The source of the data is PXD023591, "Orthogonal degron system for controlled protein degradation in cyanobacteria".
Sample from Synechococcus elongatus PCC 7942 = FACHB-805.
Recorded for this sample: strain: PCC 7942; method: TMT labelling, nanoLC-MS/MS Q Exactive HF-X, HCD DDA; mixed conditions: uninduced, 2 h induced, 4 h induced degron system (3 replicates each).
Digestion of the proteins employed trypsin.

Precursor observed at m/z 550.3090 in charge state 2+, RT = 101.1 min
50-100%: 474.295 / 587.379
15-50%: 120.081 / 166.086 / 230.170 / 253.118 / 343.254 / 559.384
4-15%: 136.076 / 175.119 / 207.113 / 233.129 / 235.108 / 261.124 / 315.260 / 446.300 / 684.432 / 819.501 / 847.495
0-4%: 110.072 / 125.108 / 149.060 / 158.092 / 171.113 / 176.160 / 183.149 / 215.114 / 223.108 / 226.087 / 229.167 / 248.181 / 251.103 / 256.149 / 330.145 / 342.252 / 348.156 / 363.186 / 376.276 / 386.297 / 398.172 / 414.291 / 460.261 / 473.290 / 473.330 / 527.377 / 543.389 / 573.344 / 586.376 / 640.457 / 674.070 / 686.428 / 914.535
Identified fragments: 166.086 y1 +F, 253.118 y2 +S, 343.254 b1 +[+229.1629]-L, 474.295 b2 +M, 587.379 b3 +L, 684.432 b4 +P, 847.495 b5 +Y, 235.108 y2-H2O, 398.172 y3-H2O, 315.260 a1, 446.300 a2, 559.384 a3, 819.501 a5, 223.108 internal YS-CO, 233.129 internal PY-CO, 251.103 internal YS, 261.124 internal PY, 330.145 internal PYS-H2O, 348.156 internal PYS, 120.081 imm(F), 136.076 imm(Y), 230.170 intact tag
Putative peptide: [+229.1629]-LMLPYSF 0.99
Modified residues: a TMT 6/10/11-plex tag on the N-terminus
Chemical formula: C51[13C]4H83N8[15N]O12S
Theoretical neutral mass: 1098.5986 Da
Share of listed intensity explained: 88%
Cleavages seen: 6 of 6
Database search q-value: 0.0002
Source protein: Large ribosomal subunit protein bL35 (rpmI, Q31NR1)
Residues: 60-66
Neutral mass: 1098.603 Da